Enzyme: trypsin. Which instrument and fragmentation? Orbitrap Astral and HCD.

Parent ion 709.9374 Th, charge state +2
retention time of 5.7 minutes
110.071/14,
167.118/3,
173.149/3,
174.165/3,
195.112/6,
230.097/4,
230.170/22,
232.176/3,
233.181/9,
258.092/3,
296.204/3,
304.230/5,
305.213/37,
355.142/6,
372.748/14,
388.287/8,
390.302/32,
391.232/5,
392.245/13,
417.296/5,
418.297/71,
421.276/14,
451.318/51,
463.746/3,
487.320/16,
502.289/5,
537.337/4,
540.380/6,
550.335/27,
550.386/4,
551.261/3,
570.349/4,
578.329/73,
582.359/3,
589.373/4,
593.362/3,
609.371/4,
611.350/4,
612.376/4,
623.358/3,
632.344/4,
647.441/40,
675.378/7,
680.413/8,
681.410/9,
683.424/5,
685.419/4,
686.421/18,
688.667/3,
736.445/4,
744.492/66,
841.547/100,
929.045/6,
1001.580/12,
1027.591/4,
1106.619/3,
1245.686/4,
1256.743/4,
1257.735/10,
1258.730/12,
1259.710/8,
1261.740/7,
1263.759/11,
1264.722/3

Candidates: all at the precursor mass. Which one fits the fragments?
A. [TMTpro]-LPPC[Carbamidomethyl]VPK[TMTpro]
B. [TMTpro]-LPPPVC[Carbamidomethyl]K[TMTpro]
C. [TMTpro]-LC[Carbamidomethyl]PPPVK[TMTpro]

C: [TMTpro]-LC[Carbamidomethyl]PPPVK[TMTpro]. Matched b and y ions per candidate: 4 for A, 4 for B and 11 for C.

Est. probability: 99%
Ions assigned: 841.547 y5+; 578.329 b2+; 418.297 b1+; 744.492 y4+; 451.318 y1+; 647.441 y3+; 305.213 intact tag; 390.302 a1+; 550.335 a2+; 372.748 y4++; 421.276 y5++; 1001.580 y6+; 675.378 b3+; 355.142 C[Carbamidomethyl]PP internal; 195.112 PP internal; 391.232 PPPV internal; 550.386 y2+; 230.097 C[Carbamidomethyl]P-CO internal; 258.092 C[Carbamidomethyl]P internal; 167.118 PP-CO internal